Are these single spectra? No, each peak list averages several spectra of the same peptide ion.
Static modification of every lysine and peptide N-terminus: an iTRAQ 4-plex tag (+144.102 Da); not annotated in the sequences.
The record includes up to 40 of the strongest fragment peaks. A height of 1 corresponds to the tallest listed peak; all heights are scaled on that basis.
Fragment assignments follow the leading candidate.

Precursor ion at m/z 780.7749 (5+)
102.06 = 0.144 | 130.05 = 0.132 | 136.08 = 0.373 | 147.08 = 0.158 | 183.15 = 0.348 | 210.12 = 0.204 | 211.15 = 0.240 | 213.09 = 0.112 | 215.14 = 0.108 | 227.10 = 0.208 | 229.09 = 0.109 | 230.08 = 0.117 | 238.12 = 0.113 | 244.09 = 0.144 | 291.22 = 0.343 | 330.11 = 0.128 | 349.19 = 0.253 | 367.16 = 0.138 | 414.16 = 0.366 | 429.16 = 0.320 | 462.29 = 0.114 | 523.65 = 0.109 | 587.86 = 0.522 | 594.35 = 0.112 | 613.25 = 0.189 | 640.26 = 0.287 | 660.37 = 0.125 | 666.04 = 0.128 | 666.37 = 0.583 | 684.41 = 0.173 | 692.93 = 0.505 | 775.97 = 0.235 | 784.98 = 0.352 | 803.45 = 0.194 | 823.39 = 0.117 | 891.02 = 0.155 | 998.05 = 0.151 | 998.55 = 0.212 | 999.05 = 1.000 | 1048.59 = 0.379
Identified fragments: [(147.08, "y1"), (803.45, "b5"), (587.86, "b7²⁺"), (692.93, "b9²⁺"), (462.29, "b9³⁺"), (784.98, "b11²⁺"), (523.65, "b11³⁺"), (891.02, "b13²⁺"), (594.35, "b13³⁺"), (999.05, "b15²⁺"), (666.37, "b15³⁺"), (1048.59, "b16²⁺"), (130.05, "y1-NH3"), (244.09, "y2-H2O"), (775.97, "b11-H2O²⁺"), (183.15, "PL-CO internal"), (211.15, "PL internal"), (213.09, "PD internal"), (227.10, "PE internal"), (429.16, "PDTD internal"), (613.25, "PSPDTD internal"), (102.06, "immonium E")]
Candidates:
1. KSPSDVKPLPSPDTDVPLS[Phospho]SVEIENPETS[Phospho]DQ (25%)
2. KSPSDVKPLPSPDTDVPLSS[Phospho]VEIENPETS[Phospho]DQ (25%)
3. KSPSDVKPLPSPDTDVPLS[Phospho]SVEIENPET[Phospho]SDQ (15%)
4. KSPSDVKPLPSPDTDVPLSS[Phospho]VEIENPET[Phospho]SDQ (15%)
The doubt is over which residue is modified.

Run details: The biological material was derived from Plasmodium falciparum. Peptides were fragmented with HCD.